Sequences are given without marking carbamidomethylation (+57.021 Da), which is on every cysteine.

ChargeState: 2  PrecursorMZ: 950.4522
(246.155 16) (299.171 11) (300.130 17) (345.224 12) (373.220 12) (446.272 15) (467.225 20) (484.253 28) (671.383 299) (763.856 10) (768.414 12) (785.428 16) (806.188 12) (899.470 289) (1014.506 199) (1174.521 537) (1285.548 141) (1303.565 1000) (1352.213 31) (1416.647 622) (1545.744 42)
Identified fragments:
- y12, 1303.565
- y13, 1416.647
- y11, 1174.521
- y6, 671.383
- y9, 899.470
- y10, 1014.506
- y12-H2O, 1285.548
- b5, 484.253
- b5-NH3, 467.225
- int. NGQ, 300.130
- y2, 246.155
- y7, 785.428
- y4, 446.272
- y3, 345.224
- b3, 299.171
- y14-H2O++, 763.856
Proposed peptide: AINGQIECDGGNPQTVAR
How sure: 0.99
Mods: only the fixed ones
Formula: C76H126N26O29S
Mass error: -0.3 ppm
Intensity explained: 97%
Bonds covered: 11 of 17

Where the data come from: Digestion was done with trypsin. Data were collected on Q Exactive.